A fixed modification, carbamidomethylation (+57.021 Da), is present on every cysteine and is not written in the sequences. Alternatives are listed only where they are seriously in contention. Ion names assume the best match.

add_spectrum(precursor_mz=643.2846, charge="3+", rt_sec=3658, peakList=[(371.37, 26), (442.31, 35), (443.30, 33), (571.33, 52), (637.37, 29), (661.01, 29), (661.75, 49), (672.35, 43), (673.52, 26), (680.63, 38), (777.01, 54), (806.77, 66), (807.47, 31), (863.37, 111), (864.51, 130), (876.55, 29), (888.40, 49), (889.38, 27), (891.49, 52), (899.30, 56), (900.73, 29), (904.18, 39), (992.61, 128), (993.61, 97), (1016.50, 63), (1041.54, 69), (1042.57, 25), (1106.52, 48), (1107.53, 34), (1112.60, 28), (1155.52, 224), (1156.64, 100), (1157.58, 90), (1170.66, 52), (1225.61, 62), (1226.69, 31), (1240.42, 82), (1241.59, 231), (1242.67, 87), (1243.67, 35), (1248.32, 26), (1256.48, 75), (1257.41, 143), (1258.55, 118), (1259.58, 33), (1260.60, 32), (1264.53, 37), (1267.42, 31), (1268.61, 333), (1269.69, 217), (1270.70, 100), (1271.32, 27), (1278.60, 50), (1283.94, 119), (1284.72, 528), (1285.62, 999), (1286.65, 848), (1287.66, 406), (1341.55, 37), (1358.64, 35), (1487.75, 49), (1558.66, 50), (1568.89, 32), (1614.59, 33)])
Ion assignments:
- z5, 442.31
- z6, 571.33
- z7, 672.35
- z9, 888.40
- z10, 1016.50
- z13, 1341.55
- c10, 1041.54
- c11, 1170.66
- c12, 1257.41
- c13, 1358.64
- c14, 1487.75
- c15, 1558.66
Match: EAGSEPVPEQESTEAAPAE - high, 90%
Modified residues: none
Monoisotopic mass: 1926.8331 Da
Precursor mass error: -0.6 ppm
Bond coverage: 8 of 18
Neutral mass: 1926.832 Da
Stretches of unproven order: E1-P6, V7-E9, A16-E19

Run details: The sample analysed here came from Mus musculus. Recorded for this sample: material: brain HA immunoprecipitate, HA-MOP gel band; genotype: HA-MOP knock-in (HA-tagged Oprm1); treatment: fentanyl; dose: 300 µg/kg i.p; time: 15 min; extract: anti-HA immunoprecipitation, in-gel tryptic digest. The protein sample was treated with trypsin for digestion. The mass spectrometer used was LTQ Orbitrap Velos, with ETD as the fragmentation method. Fragment tolerance: 0.5 m/z.